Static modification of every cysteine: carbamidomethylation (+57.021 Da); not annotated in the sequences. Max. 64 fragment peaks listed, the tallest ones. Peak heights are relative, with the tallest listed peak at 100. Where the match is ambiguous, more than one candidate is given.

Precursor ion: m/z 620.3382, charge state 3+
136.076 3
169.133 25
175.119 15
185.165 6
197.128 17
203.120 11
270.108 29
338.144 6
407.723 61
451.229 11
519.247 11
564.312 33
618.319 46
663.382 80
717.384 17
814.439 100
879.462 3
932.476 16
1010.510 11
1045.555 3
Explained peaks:
mz,ion
175.119,y1 +R
519.247,y4 +QTD
618.319,y5 +V
717.384,y6 +V
814.439,y7 +P
407.723,y7 2+
338.144,b3 +AEH
451.229,b4 +L
564.312,b5 +L
663.382,b6 +V
932.476,b9 +PGD
1045.555,b10 +I
169.133,internal VP-CO
197.128,internal VP
270.108,internal PGD
Proposed peptides: {"AEHLLVPGDIPVVQTDR": "near certain"}
Mods: none
Elemental formula: C82H135N23O26
Calculated mass: 1857.9949 Da
Precursor mass error: -1.1 ppm
Intensity explained: 93%
Bonds covered: 10 of 16
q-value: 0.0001
Protein: Octanoyltransferase (lipB, Q88DM4)
Protein positions: 55-71
Taxon: Pseudomonas putida

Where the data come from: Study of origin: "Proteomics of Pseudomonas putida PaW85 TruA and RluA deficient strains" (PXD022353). Taxonomy: Pseudomonas putida KT2440. The study asks how loss of the tRNA pseudouridine synthases TruA or RluA changes the proteome of Pseudomonas putida, in relation to an elevated mutation frequency. Wild-type, truA deletion and rluA deletion strains were grown in three independent cultures each to mid-log phase and compared by label-free whole-cell proteomics. Proteolysis: trypsin. Spectra were acquired on LTQ Orbitrap XL.